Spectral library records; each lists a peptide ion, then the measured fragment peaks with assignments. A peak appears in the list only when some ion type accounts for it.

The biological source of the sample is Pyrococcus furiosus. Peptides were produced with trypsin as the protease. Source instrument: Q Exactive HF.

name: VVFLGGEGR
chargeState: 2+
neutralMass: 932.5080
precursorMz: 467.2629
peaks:
(120.081 93) "immonium F"
(158.092 8) "y1-NH3"
(171.149 100) "a2"
(175.119 12) "y1"
(199.144 55) "b2"
(232.141 29) "y2"
(475.227 90) "y5"
(588.308 37) "y6"
(735.378 89) "y7"
$$$$
Estimated confidence: near certain, 99%

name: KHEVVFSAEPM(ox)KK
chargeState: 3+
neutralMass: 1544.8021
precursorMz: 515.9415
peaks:
(110.072 28) "immonium H"
(120.081 100) "immonium F"
(129.102 51) "y1-H2O"
(130.087 6) "y1-NH3"
(147.114 8) "y1"
(159.076 5) "internal SA"
(245.096 12) "internal PM(ox)"
(260.152 8) "y4++"
(266.162 6) "b2"
(267.109 17) "internal HE"
(275.208 6) "y2"
(315.668 6) "y5-H2O++"
(358.242 5) "y3-CH4SO"
(373.192 8) "internal PM(ox)K"
(395.205 6) "b3"
(455.299 41) "y4-CH4SO"
(494.271 9) "b4"
(519.295 48) "y4"
(593.340 15) "b5"
(742.410 26) "y7-CH4SO"
(806.406 10) "y7"
$$$$
Estimated confidence: near certain, 99%

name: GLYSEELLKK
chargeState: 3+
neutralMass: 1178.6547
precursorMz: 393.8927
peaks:
(129.102 32) "y1-H2O"
(130.086 15) "y1-NH3"
(136.076 100) "immonium Y"
(143.118 95) "a2"
(147.113 14) "y1"
(189.087 8) "internal SE-CO"
(217.081 7) "internal SE"
(242.186 8) "internal LK"
(243.135 3) "internal EL"
(275.208 13) "y2"
(346.125 9) "internal SEE"
(371.226 5) "y6-H2O++"
(372.175 2) "internal EEL"
(388.292 6) "y3"
(423.748 5) "y7++"
(459.209 5) "internal SEEL"
(501.374 3) "y4"
(630.420 9) "y5"
(759.457 3) "y6"
(846.492 11) "y7"
$$$$
Estimated confidence: near certain, 99%